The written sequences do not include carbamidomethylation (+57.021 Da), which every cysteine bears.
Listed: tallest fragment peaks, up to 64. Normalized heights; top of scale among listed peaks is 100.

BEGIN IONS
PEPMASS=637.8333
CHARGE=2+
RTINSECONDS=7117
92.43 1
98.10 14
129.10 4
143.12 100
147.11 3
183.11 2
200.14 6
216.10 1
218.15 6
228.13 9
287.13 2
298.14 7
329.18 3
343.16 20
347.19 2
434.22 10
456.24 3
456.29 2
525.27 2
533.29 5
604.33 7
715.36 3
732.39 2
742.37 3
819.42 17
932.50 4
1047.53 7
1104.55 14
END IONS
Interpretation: IDNLSQAVSEAK
Confidence: more likely than not, 80%
Other possibilities: INDLSQAVSEAK (less likely, 20%)
The peaks leave doubt about the order of one residue pair.
Observed mass: 1273.652 Da
Peak labels (best match):
147.11	y1
218.15	y2
347.19	y3
434.22	y4
533.29	y5
604.33	y6
732.39	y7
819.42	y8
932.50	y9
343.16	b3
456.24	b4
742.37	b7
129.10	y1-H2O
200.14	y2-H2O
329.18	y3-H2O
715.36	y7-NH3
525.27	b5-H2O
287.13	internal SQA

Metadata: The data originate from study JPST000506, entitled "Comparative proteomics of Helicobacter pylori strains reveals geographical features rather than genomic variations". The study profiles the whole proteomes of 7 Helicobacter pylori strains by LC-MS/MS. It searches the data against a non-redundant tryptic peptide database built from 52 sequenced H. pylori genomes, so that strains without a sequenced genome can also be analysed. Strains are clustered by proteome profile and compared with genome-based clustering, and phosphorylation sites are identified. Conditions of this sample: organism: Helicobacter pylori. Protease used: trypsin.